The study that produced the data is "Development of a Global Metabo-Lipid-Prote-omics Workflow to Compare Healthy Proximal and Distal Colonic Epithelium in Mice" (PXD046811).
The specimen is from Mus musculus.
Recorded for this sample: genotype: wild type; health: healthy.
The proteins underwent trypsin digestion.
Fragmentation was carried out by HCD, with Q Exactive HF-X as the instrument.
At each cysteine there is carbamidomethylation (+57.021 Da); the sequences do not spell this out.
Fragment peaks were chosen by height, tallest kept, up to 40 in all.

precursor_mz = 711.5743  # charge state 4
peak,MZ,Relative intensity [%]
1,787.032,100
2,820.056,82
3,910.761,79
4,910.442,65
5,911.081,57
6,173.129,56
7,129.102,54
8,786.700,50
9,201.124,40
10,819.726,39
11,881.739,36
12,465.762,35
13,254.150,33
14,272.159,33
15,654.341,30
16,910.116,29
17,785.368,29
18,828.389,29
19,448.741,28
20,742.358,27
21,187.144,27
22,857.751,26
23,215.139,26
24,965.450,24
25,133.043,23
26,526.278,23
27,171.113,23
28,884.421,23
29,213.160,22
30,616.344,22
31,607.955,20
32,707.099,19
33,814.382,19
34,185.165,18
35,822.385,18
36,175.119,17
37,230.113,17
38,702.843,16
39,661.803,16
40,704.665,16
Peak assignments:
mz,ion
133.043,immonium C(cam)
173.129,a2
175.119,y1
201.124,b2
465.762,y7++
616.344,y5
704.665,y17+++
742.358,y18+++
785.368,y19+++
828.389,y20+++
881.739,y21+++
884.421,y14++
Putative IDs: {"LSCEELESQHQQEAEDWKQELAR": 0.90}
Modifications: only the fixed ones; Elemental formula: C118H183N35O45S; Precursor mass error: -5.2 ppm; Bonds covered: 9 of 22; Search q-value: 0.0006; Protein match: GRIP and coiled-coil domain-containing protein 1 (Gcc1, Q9D4H2); Protein positions: 536-558; Stretches of unproven order: L1-S2, E7-Q9, H10-D16, W17-K18, Q19-A22